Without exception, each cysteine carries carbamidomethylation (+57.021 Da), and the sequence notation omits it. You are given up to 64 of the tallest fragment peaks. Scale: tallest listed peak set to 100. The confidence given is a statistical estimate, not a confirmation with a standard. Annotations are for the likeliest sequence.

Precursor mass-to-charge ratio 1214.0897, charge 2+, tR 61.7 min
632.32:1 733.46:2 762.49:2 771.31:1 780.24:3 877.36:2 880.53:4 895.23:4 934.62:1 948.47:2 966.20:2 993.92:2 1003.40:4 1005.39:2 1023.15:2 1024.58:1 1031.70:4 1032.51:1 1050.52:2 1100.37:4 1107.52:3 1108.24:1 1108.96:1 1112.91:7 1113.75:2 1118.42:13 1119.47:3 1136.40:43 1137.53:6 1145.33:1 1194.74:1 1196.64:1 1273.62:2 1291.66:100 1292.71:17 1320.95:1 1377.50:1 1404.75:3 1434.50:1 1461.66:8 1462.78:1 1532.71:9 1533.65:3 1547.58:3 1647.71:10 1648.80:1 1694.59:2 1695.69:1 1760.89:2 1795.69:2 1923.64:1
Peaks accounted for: 733.46 [y7], 880.53 [y8 +F], 1050.52 [y10 +GL], 1107.52 [y11 +G], 1291.66 [y13 +PS], 1404.75 [y14 +I], 1461.66 [y15 +G], 1532.71 [y16 +A], 1647.71 [y17 +D], 1760.89 [y18 +L], 1031.70 [y21^2 +GPF], 1112.91 [y22^2 +Y], 780.24 [b7], 895.23 [b8 +D], 1136.40 [b11 +AGI], 1547.58 [b16], 1795.69 [b18 +FT], 1273.62 [y13-18], 1118.42 [b11-18], 1119.47 [b11-18 13C], 1137.53 [b11 13C], 1292.71 [y13 13C], 1462.78 [y15 13C], 1533.65 [y16 13C], 1648.80 [y17 13C]
Peptide: SDYGPFLDAGIPSGGLFTGADEIK - 0.99
PTMs: none; Elemental formula: C110H163N25O37; Mass error: +0.3 ppm; Share of listed intensity explained: 85%; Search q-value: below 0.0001; Precursor neutral mass: 2426.165 Da; Stretches of unproven order: S1-D2, G4-F6, P12-S13, G15-L16, G19-K24

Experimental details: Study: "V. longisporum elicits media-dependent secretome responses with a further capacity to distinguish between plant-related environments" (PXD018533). Origin (species): Verticillium longisporum. Experimental condition: strain: Vl43; material: culture supernatant (exoproteome); medium: simulated xylem medium; time: 4 days in test medium after 4 days pre-culture. Digest: trypsin. Mass spectrometer LTQ Orbitrap Velos, fragmentation CID. Fragment tolerance: 0.5 m/z.